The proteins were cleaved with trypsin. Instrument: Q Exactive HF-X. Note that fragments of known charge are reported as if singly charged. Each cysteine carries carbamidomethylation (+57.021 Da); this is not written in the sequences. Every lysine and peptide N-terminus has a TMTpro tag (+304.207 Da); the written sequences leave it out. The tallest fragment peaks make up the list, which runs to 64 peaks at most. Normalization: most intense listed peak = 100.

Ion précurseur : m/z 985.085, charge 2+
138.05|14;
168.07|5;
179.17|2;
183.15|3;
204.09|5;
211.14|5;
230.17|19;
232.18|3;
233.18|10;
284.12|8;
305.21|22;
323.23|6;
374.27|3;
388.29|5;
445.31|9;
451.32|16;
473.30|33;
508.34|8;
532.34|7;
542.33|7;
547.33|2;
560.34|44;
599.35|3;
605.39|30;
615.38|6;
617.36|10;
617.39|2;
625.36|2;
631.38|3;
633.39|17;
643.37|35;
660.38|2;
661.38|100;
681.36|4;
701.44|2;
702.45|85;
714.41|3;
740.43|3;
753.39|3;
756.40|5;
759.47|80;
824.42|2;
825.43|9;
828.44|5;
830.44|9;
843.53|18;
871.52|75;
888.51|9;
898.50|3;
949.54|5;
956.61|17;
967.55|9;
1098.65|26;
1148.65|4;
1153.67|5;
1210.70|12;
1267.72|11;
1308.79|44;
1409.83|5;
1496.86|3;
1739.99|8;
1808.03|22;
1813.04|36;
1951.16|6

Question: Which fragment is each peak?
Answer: 451.32 [y1 +K], 508.34 [y2 +G], 605.39 [y3 +P], 702.45 [y4 +P], 759.47 [y5 +G], 888.51 [y6 +E], 1098.65 [y8 +LP], 1308.79 [y10 +PL], 1409.83 [y11 +T], 1496.86 [y12 +S], 473.30 [b2 +PA], 560.34 [b3 +S], 661.38 [b4 +T], 871.52 [b6 +PL], 1210.70 [b9 +LPE], 1267.72 [b10 +G], 967.55 [y7-H2O], 542.33 [b3-H2O], 643.37 [b4-H2O], 740.43 [b5-H2O], 374.27 [a1], 445.31 [a2], 532.34 [a3], 633.39 [a4], 843.53 [a6], 183.15 [internal-PL-CO], 211.14 [internal-PL], 284.12 [internal-PEG], 305.21 [intact tag]

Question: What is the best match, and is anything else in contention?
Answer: PASTPLLPEGPPGK
Conf.: 99%